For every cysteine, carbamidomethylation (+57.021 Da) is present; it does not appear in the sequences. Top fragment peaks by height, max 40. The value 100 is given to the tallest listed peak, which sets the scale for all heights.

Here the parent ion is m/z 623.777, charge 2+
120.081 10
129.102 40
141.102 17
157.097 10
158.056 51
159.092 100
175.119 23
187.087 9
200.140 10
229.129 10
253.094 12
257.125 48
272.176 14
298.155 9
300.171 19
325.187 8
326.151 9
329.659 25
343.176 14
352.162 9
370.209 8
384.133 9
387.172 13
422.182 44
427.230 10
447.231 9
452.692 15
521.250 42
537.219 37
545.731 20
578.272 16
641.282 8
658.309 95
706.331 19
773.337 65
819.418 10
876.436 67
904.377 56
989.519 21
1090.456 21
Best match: [Carbamyl]-IWMDHVSCR
Certainty: 99%
PTMs: carbamylation on the N-terminus
Molecular formula: C52H79N17O15S2
Calculated monoisotopic mass: 1245.5383 Da
Protein's organism: Homo sapiens
Neutral mass: 1245.539 Da
Explained peaks:
120.081 10 ?
129.102 40 a_1
141.102 17 ?
157.097 10 b_1
158.056 51 ?
159.092 100 immonium W
175.119 23 y_1
187.087 9 ?
200.140 10 ?
229.129 10 ?
253.094 12 internal DH
257.125 48 ?
272.176 14 ?
298.155 9 ?
300.171 19 ?
325.187 8 ?
326.151 9 ?
329.659 25 y_5++
343.176 14 b_2
352.162 9 internal DHV
370.209 8 ?
384.133 9 internal MDH
387.172 13 y_6++
422.182 44 y_3
427.230 10 ?
447.231 9 ?
452.692 15 y_7++
521.250 42 y_4
537.219 37 y_8-NH3++
545.731 20 y_8++
578.272 16 ?
641.282 8 y_5-NH3
658.309 95 y_5
706.331 19 ?
773.337 65 y_6
819.418 10 ?
876.436 67 ?
904.377 56 y_7
989.519 21 ?
1090.456 21 y_8

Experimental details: The sample was prepared from Homo sapiens. Enzyme used for proteolysis: trypsin. The method of fragmentation was HCD.